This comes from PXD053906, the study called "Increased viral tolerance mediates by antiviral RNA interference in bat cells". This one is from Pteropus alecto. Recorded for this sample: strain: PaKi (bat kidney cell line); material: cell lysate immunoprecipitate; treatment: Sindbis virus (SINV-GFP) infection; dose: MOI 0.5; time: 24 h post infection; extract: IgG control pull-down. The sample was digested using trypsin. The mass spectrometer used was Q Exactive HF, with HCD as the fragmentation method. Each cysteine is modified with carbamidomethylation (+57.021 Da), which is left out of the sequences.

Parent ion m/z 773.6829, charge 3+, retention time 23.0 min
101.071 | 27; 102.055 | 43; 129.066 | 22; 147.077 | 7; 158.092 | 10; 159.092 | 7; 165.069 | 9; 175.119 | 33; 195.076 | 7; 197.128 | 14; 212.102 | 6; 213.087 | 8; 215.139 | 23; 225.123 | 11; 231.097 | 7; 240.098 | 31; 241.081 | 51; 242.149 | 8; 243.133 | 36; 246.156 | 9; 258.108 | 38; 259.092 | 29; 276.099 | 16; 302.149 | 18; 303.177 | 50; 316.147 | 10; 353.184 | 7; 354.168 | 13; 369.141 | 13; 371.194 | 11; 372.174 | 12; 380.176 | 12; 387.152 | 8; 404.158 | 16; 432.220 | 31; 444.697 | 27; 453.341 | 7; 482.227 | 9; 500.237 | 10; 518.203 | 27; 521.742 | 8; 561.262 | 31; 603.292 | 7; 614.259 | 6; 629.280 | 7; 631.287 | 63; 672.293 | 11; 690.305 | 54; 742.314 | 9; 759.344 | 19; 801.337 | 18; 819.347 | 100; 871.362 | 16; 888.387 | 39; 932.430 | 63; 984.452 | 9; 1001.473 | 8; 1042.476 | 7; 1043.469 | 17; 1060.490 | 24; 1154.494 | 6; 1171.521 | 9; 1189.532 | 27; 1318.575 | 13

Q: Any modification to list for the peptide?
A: Reportable modification: yes; oxidation on M1.

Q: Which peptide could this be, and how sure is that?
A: M(+15.99)QQNIQELEEQLEEEEGAR
How sure: 0.99

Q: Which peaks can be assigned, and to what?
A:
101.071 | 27 imm. Q; 102.055 | 43 imm. E; 129.066 | 22 internal GA; 147.077 | 7 none; 158.092 | 10 y1-NH3+; 159.092 | 7 none; 165.069 | 9 none; 175.119 | 33 y1+; 195.076 | 7 none; 197.128 | 14 none; 212.102 | 6 b2-CH4SO+; 213.087 | 8 none; 215.139 | 23 internal EL-CO; 225.123 | 11 internal EL-H2O; 231.097 | 7 internal EE-CO; 240.098 | 31 internal QE-H2O; 241.081 | 51 internal EE-H2O; 242.149 | 8 internal IQ; 243.133 | 36 internal EL; 246.156 | 9 y2+; 258.108 | 38 internal QE; 259.092 | 29 internal EE; 276.099 | 16 b2+; 302.149 | 18 none; 303.177 | 50 y3+; 316.147 | 10 none; 353.184 | 7 internal IQE-H2O; 354.168 | 13 internal ELE-H2O; 369.141 | 13 internal EEQ-H2O; 371.194 | 11 internal IQE; 372.174 | 12 internal ELE; 380.176 | 12 none; 387.152 | 8 internal EEQ; 404.158 | 16 b3+; 432.220 | 31 y4+; 444.697 | 27 none; 453.341 | 7 none; 482.227 | 9 none; 500.237 | 10 internal QELE; 518.203 | 27 b4+; 521.742 | 8 y9-H2O++; 561.262 | 31 y5+; 603.292 | 7 a5+; 614.259 | 6 b5-NH3+; 629.280 | 7 none; 631.287 | 63 b5+; 672.293 | 11 y6-H2O+; 690.305 | 54 y6+; 742.314 | 9 b6-NH3+; 759.344 | 19 b6+; 801.337 | 18 y7-H2O+; 819.347 | 100 y7+; 871.362 | 16 b7-NH3+; 888.387 | 39 b7+; 932.430 | 63 y8+; 984.452 | 9 b8-NH3+; 1001.473 | 8 b8+; 1042.476 | 7 y9-H2O+; 1043.469 | 17 y9-NH3+; 1060.490 | 24 y9+; 1154.494 | 6 none; 1171.521 | 9 y10-H2O+; 1189.532 | 27 y10+; 1318.575 | 13 y11+

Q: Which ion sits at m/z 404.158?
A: The peak at m/z 404.158 belongs to b3+, i.e. the first 3 residues (MQQ), charge 1+.

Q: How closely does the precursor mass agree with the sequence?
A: The theoretical value, m/z 773.6850, yields a relative error of -2.7 ppm.

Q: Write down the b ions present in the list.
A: b2, b3, b4, b5, b6, b7 and b8.